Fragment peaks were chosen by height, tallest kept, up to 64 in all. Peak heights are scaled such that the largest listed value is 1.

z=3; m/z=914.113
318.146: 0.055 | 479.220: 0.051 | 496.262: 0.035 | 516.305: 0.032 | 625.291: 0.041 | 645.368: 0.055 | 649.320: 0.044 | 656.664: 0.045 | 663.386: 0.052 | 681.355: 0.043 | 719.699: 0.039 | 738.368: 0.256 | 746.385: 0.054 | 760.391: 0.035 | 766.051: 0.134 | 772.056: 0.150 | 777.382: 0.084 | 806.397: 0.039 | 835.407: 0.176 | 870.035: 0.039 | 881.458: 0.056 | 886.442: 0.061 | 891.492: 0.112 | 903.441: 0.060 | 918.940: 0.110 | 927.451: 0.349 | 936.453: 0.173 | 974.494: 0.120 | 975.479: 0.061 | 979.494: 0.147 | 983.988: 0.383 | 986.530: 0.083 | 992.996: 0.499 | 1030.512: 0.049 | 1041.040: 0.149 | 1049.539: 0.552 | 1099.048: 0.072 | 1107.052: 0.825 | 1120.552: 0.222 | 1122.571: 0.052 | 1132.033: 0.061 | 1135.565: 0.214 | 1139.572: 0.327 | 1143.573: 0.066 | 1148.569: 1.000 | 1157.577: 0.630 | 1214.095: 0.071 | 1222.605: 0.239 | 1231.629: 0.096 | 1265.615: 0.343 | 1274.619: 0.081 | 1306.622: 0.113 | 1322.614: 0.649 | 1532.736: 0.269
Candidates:
#1 GPLNNW[Oxidation]ATHLSDPLHTTIIDTFSSS	very low
#2 GPLNNWATH[Oxidation]LSDPLHTTIIDTFSSS	very low
The fragments leave the site open.
Peak annotations under the best match:
b5-NH3: 479.220
PLHTTI internal: 663.386
b15 2+: 835.407
b17-H2O 2+: 927.451
b17 2+: 936.453
b18-H2O 2+: 983.988
b18 2+: 992.996
b19 2+: 1049.539
b20 2+: 1107.052
b10: 1120.552
b21-H2O 2+: 1148.569
b21 2+: 1157.577
b22-NH3 2+: 1222.605
b23-H2O 2+: 1265.615
b23 2+: 1274.619
b12: 1322.614
b14: 1532.736

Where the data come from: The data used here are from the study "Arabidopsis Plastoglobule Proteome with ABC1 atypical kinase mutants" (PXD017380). The sample analysed here came from Arabidopsis thaliana. Experimental condition: strain: Col-0; time: 2.5 weeks growth; medium: soil, 16 hour photoperiod. Digested with trypsin. The instrument used was Q Exactive.